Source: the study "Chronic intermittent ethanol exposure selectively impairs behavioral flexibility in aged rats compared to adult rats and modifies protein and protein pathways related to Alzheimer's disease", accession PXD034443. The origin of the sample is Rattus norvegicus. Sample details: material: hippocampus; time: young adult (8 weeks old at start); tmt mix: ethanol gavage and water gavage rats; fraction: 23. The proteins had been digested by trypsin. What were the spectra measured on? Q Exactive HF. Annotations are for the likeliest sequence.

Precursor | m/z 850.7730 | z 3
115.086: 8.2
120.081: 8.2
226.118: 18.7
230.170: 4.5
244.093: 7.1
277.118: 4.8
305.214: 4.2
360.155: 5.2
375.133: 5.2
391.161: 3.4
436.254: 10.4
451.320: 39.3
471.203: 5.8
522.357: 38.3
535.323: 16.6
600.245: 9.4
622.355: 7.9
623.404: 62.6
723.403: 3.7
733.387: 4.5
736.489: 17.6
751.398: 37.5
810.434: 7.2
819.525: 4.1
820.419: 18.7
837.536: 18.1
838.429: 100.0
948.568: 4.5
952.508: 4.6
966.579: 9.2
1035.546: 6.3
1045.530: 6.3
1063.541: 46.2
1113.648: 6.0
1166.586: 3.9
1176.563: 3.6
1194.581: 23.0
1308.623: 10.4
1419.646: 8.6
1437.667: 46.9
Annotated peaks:
  451.320 y1
  522.357 y2
  623.404 y3
  736.489 y4
  837.536 y5
  966.579 y6
  1113.648 y7
  436.254 b1
  535.323 b2
  622.355 b3
  751.398 b4
  838.429 b5
  1063.541 b7
  1194.581 b8
  1308.623 b9
  1437.667 b10
  819.525 y5-H2O
  948.568 y6-H2O
  733.387 b4-H2O
  820.419 b5-H2O
  1045.530 b7-H2O
  1176.563 b8-H2O
  1419.646 b10-H2O
  723.403 a4
  810.434 a5
  1035.546 a7
  1166.586 a8
  226.118 int. PQ
  244.093 int. NE
  277.118 int. EF
  375.133 int. MNE
  391.161 int. NEF
  471.203 int. PQMN
  600.245 int. PQMNE
  120.081 immonium F
  305.214 tag ion
Rank 1: [TMTpro]-MVSESPQMNEFETLTAK[TMTpro], probability 99%
Modifications: a TMTpro tag on the N-terminus and a TMTpro tag on K17 | Monoisotopic mass: 2549.3003 Da | Error: -1.2 ppm | Explained intensity: 97% | Bond coverage: 15 of 16 | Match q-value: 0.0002 | Measured neutral mass: 2549.297 Da | Residues the ladder does not order: P6-Q7